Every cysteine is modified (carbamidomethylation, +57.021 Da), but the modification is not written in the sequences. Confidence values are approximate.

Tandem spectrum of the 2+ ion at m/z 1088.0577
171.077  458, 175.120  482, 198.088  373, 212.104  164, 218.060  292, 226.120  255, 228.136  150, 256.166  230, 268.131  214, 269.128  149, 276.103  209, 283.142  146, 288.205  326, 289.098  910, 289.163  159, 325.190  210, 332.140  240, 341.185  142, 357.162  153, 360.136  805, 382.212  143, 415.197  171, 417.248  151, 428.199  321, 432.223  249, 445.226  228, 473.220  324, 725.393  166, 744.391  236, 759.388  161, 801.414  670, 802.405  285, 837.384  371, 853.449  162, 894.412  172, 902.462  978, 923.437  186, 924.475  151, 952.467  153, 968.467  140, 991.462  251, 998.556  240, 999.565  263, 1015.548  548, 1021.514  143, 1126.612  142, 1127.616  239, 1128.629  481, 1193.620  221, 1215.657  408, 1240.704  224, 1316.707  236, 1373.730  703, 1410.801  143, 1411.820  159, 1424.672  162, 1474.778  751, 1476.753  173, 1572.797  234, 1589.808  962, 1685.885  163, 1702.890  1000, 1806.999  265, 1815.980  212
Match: GCAAILDTGTSLITGPTEEIR
Assignment confidence: 99%
Calculated mass: 2174.0889 Da; Precursor error: +5.5 ppm; Matched intensity: 56%; Bonds covered: 17 of 20; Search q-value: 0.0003; Organism: Homo sapiens; Residues the ladder does not order: G1-C2, P16-E18
What each peak is: 175.120 (y1+) | 218.060 (b2+) | 256.166 (int(AAI)) | 288.205 (y2+) | 289.098 (b3+) | 332.140 (a4+) | 360.136 (b4+) | 417.248 (y3+) | 445.226 (a5+) | 473.220 (b5+) | 744.391 (y6+) | 801.414 (y7+) | 902.462 (y8+) | 1015.548 (y9+) | 1128.629 (y10+) | 1215.657 (y11+) | 1316.707 (y12+) | 1373.730 (y13+) | 1474.778 (y14+) | 1589.808 (y15+) | 1702.890 (y16+) | 1815.980 (y17+)

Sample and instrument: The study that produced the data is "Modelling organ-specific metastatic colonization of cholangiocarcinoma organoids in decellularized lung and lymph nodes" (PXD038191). The origin of the sample is Homo sapiens. Conditions of this sample: material: decellularized lung tissue. The protein sample was treated with trypsin for digestion. The instrument in this experiment was Orbitrap Fusion Lumos; ions were fragmented by HCD.